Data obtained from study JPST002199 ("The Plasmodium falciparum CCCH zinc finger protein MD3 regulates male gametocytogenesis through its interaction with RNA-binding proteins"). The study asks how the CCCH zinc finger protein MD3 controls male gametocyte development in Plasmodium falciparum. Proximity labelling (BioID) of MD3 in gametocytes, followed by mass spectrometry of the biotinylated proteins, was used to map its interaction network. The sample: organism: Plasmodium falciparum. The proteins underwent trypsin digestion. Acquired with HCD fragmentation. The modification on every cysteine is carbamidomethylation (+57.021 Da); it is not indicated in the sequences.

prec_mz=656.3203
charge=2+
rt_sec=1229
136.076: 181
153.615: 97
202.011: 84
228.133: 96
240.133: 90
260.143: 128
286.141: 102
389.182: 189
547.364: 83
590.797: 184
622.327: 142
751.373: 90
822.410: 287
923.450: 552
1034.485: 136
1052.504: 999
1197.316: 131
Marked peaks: immonium Y (136.076), b2 (260.143), b3 (389.182), y10^2 (590.797), y5 (622.327), y6 (751.373), y7 (822.410), y8 (923.450), y9-H2O (1034.485), y9 (1052.504)
Leading candidate: MKETAENYLGR
Assignment confidence: almost certain, 99%
PTMs: none; Matched intensity: 81%; Cleavages seen: 6 of 10; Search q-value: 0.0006; Precursor neutral mass: 1310.626 Da